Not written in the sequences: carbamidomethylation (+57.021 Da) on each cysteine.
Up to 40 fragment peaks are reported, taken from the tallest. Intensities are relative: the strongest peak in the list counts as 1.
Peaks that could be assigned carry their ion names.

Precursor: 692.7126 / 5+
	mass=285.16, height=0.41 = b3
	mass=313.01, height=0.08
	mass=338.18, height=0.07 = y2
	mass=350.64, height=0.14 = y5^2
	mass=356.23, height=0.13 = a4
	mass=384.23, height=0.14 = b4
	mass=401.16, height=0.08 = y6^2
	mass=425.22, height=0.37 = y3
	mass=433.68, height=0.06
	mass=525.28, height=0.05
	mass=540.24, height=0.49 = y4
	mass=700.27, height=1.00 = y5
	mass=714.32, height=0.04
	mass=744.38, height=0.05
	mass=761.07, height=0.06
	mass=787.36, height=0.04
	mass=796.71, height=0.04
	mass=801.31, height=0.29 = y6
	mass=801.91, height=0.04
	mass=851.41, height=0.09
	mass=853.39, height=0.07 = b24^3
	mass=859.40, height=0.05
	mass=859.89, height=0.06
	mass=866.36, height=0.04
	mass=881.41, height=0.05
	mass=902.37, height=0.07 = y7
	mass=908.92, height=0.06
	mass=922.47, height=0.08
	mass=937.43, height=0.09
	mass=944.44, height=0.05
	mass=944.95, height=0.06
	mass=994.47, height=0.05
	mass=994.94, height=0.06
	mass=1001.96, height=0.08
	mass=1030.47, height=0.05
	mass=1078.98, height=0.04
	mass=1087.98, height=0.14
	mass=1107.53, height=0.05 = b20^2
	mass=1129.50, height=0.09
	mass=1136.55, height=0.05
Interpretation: GLNVWDGFTHRYPEKGGADLGN[Deamidated]GDTTCDSYR
Match probability: 65%
Not ruled out: none of these, 35%

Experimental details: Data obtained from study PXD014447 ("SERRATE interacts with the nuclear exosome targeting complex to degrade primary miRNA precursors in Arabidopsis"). The specimen is from Arabidopsis thaliana. Digested with trypsin. The peptides were measured on Q Exactive.